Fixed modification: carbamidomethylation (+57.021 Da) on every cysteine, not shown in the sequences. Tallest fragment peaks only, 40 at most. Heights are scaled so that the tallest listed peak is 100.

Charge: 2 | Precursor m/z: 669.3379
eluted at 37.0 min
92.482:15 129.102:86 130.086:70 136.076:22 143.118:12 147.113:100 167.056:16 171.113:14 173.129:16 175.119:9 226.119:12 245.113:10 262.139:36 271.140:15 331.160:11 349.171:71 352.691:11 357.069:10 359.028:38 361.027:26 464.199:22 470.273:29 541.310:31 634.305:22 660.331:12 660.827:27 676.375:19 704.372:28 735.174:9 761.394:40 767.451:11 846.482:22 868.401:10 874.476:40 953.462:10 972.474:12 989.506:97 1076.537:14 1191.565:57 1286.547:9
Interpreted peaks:
147.11	y1
262.14	y2
349.17	y3
464.20	y4
634.31	y6
868.40	y8
470.27	b4
541.31	b5
704.37	b6
352.69	b6++
761.39	b7
874.48	b8
989.51	b9
1076.54	b10
1191.57	b11
129.10	y1-H2O
130.09	y1-NH3
245.11	y2-NH3
331.16	y3-H2O
972.47	b9-NH3
676.38	a6
846.48	a8
660.33	parent-H2O++
660.83	parent-NH3++
143.12	GL-CO internal
171.11	GL internal
136.08	imm(Y)
First choice: RALEAYGLDSDK (near certain)
Mods: none | Calculated mass: 1336.6623 Da | Share of listed intensity explained: 82% | Neutral mass: 1336.661 Da | Order taken from the database: R1-E4

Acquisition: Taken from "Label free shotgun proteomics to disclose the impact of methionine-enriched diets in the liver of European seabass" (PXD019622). Sample origin: Dicentrarchus labrax. European seabass juveniles were fed plant-based diets with four dietary methionine levels (0.77%, 1%, 1.36% and 1.66% w/w; 1% is the reference diet) for 85 days in triplicate tanks. Liver proteomes of three fish per tank (nine per diet) were compared by label-free shotgun proteomics to assess the hepatic response to methionine supplementation. Conditions of this sample: material: liver; time: 85 days of feeding. Proteolysis: trypsin. The mass spectrometer was Q Exactive.